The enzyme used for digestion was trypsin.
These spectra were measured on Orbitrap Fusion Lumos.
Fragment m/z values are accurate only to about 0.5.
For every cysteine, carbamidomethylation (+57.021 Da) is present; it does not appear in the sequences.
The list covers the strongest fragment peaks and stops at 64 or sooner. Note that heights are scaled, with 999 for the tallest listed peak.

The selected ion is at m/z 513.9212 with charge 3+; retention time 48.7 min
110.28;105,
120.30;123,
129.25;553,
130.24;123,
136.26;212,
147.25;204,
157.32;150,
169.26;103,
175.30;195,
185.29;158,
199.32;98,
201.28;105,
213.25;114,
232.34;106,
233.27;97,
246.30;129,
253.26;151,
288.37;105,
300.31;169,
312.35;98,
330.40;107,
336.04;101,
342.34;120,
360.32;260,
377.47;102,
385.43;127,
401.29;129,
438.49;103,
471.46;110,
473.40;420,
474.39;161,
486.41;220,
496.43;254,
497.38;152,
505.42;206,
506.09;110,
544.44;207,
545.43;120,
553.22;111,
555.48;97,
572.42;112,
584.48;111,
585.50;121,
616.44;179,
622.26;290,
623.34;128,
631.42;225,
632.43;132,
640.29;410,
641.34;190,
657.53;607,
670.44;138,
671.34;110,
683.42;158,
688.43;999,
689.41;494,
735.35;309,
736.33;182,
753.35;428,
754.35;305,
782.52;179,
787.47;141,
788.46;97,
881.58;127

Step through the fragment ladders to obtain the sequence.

The neutral mass calculated from the precursor m/z 513.9212 and charge 3+ is 1538.742 Da.

y series, read from the C-terminus, starting from water plus a proton (19.018):
y1 175.30: +156.28 = R
y2 232.34: +57.04 = G
y3 360.32: +127.98 = K/Q
y4 473.40: +113.08 = L/I
y5 544.44: +71.04 = A
y6 631.42: +86.98 = S
y7 688.43: +57.01 = G
y8 787.47: +99.04 = V
Last y -> MH+ (whole peptide): 752.28 = a stretch of undetermined residues

b series, reading in from the N-terminus, initial value a proton (1.007):
b2 253.26: +252.25 = a gap consistent with D + H
b ion 553.22: +299.96 = a gap consistent with H + Y, or N + W
b ion 640.29: +87.07 = S
b ion 753.35: +113.06 = L/I

Reading, N- to C-terminus: {252.25}{299.96}SLVGSAL(K/Q)GR (unresolved stretches are given as masses). L is written for L/I.

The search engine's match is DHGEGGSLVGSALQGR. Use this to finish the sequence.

252.25 Da is DH, whose residues add up to 252.086.
299.96 Da is GEGG, whose residues add up to 300.107.
Total: 1538.744 Da calculated, 1538.742 Da from the precursor.

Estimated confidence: 0.99
Ion assignments: 175.30 is y1, 232.34 is y2, 360.32 is y3, 473.40 is y4, 544.44 is y5, 631.42 is y6, 688.43 is y7, 787.47 is y8, 253.26 is b2, 553.22 is b6, 640.29 is b7, 753.35 is b8, 377.47 is b8 2+, 683.42 is b15 2+, 670.44 is y7-H2O, 110.28 is immonium H, 474.39 is y4 iso1, 641.34 is b7 iso1, 689.41 is y7 iso1